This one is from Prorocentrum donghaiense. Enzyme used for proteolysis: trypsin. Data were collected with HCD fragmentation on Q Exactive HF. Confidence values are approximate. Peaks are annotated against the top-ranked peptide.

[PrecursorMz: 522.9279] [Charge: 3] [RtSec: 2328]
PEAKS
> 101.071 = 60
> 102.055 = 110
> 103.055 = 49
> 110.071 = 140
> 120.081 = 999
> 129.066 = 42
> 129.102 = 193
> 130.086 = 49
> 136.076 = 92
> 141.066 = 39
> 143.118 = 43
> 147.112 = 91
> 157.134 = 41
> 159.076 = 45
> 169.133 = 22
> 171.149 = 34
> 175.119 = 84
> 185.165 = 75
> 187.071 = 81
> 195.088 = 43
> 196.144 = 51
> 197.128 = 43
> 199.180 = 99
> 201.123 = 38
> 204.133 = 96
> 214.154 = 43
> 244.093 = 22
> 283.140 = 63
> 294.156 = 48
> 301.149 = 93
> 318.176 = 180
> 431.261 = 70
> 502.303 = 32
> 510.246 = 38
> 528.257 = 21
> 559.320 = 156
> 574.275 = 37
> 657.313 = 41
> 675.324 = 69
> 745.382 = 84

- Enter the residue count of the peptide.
  15 residues in total.

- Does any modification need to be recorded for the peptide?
  No modification to report.

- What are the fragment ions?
  147.112 is y1 | 204.133 is y2 | 318.176 is y3 | 431.261 is y4 | 502.303 is y5 | 559.320 is y6 | 745.382 is y8 | 294.156 is b3 | 528.257 is b5 | 675.324 is b6 | 130.086 is y1-NH3 | 301.149 is y3-NH3 | 510.246 is b5-H2O | 657.313 is b6-H2O | 129.102 is a2 | 101.071 is internal-GA-CO | 129.066 is internal-GA | 159.076 is internal-GE-CO | 187.071 is internal-GE | 195.088 is internal-GH | 244.093 is internal-GEG | 102.055 is immonium E | 110.071 is immonium H | 120.081 is immonium F

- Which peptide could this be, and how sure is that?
  VGHFSFFGEGAINGK
Confidence in the match: very high

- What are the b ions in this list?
  b3, b5 and b6.

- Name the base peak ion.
  m/z 120.081 represents immonium F, namely the immonium ion of phenylalanine.

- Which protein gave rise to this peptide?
  Thiamine pyrimidine synthase (PCOR1329_LOCUS11160, A0ABN9QEF1, Prorocentrum cordatum), residues 196 to 210.

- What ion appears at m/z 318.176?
  m/z 318.176 = y3; the last 3 residues (NGK), charge 1+.